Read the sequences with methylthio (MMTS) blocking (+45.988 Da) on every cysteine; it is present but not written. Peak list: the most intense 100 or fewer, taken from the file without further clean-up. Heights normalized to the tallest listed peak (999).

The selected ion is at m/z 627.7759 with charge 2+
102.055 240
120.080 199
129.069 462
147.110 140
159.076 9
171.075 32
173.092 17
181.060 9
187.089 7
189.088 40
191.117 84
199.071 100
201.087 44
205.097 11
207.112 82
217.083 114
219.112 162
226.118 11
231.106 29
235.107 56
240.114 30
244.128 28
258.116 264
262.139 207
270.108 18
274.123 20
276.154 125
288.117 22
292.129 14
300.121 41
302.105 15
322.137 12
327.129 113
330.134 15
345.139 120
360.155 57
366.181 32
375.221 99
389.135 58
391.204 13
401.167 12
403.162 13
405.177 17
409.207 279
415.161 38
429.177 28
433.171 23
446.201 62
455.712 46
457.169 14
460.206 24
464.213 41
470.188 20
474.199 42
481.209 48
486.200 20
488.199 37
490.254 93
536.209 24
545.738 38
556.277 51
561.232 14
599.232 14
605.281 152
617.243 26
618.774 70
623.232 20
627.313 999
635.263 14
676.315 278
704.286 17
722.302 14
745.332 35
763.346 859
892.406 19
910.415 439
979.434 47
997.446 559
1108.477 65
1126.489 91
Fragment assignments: 147.110 -> y1 | 276.154 -> y2 | 375.221 -> y3 | 490.254 -> y4 | 605.281 -> y5 | 676.315 -> y6 | 763.346 -> y7 | 910.415 -> y8 | 455.712 -> y8 2+ | 997.446 -> y9 | 1126.489 -> y10 | 345.139 -> b4 | 745.332 -> y7-H2O | 892.406 -> y8-H2O | 979.434 -> y9-H2O | 1108.477 -> y10-H2O | 327.129 -> b4-H2O | 474.199 -> b5-H2O | 561.232 -> b6-H2O | 618.774 -> p-H2O 2+ | 159.076 -> int(SA) | 173.092 -> int(AE-CO) | 189.088 -> int(ES-CO) | 199.071 -> int(ES-H2O) | 201.087 -> int(AE) | 207.112 -> int(SF-CO) | 217.083 -> int(ES) | 235.107 -> int(SF) | 270.108 -> int(AES-H2O) | 288.117 -> int(AES) | 322.137 -> int(SFS) | 401.167 -> int(ADDV) | 102.055 -> imm(E) | 120.080 -> imm(F)
Suggested sequence: GAESFSADDVEK (99%)
Molecular formula: C52H79N13O23
Share of listed intensity explained: 56%
Bond coverage: 10 of 11
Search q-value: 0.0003
Precursor neutral mass: 1253.537 Da
Order not shown by the fragments: G1-A2

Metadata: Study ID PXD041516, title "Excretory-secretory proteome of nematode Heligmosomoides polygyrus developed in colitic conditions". The sample derives from Heligmosomoides polygyrus bakeri. Sample conditions: material: excretory-secretory products; time: L4 stage (6 days post infection). Digest: trypsin. MS instrument: LTQ Orbitrap Elite.